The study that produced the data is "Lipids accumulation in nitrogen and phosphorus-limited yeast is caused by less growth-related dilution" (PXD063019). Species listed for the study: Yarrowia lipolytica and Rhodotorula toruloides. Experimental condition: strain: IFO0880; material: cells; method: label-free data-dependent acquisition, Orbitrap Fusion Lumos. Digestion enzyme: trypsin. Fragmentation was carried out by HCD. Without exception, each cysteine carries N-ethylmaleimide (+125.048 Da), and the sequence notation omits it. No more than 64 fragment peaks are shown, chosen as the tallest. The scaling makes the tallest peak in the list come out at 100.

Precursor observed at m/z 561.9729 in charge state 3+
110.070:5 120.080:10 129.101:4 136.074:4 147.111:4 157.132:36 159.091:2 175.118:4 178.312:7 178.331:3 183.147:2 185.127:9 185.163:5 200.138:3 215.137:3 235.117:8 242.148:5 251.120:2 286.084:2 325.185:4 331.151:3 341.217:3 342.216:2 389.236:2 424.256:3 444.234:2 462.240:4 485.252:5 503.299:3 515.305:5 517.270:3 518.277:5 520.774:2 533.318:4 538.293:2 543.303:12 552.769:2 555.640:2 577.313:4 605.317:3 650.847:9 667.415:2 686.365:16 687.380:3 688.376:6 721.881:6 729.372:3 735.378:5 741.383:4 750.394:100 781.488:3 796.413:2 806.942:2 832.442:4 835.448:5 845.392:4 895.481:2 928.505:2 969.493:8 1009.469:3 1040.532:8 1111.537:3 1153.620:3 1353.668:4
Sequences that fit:
1. ALGAAFLAHQVSELEK (confidence 99%)
Mods: none
Formula: C76H122N20O23
Theoretical neutral mass: 1682.8992 Da
Neutral mass: 1682.897 Da
Order not shown by the fragments: Q10-V11, L14-E15
Peak identities:
110.070 5 imm(H)
120.080 10 imm(F)
129.101 4 y1-H2O
136.074 4 ?
147.111 4 y1
157.132 36 a2
159.091 2 ?
175.118 4 ?
178.312 7 ?
178.331 3 ?
183.147 2 ?
185.127 9 b2
185.163 5 ?
200.138 3 ?
215.137 3 ?
235.117 8 ?
242.148 5 b3
251.120 2 ?
286.084 2 ?
325.185 4 ?
331.151 3 ?
341.217 3 ?
342.216 2 ?
389.236 2 y3
424.256 3 ?
444.234 2 ?
462.240 4 ?
485.252 5 y8^2+
503.299 3 ?
515.305 5 ?
517.270 3 ?
518.277 5 y4
520.774 2 y9^2+
533.318 4 ?
538.293 2 y15^3+
543.303 12 ?
552.769 2 ?
555.640 2 ?
577.313 4 y10^2+
605.317 3 y5
650.847 9 y11^2+
667.415 2 ?
686.365 16 y12^2+
687.380 3 ?
688.376 6 ?
721.881 6 y13^2+
729.372 3 ?
735.378 5 ?
741.383 4 y14-H2O^2+
750.394 100 y14^2+
781.488 3 ?
796.413 2 ?
806.942 2 y15^2+
832.442 4 y7
835.448 5 ?
845.392 4 ?
895.481 2 ?
928.505 2 ?
969.493 8 y8
1009.469 3 ?
1040.532 8 y9
1111.537 3 ?
1153.620 3 y10
1353.668 4 ?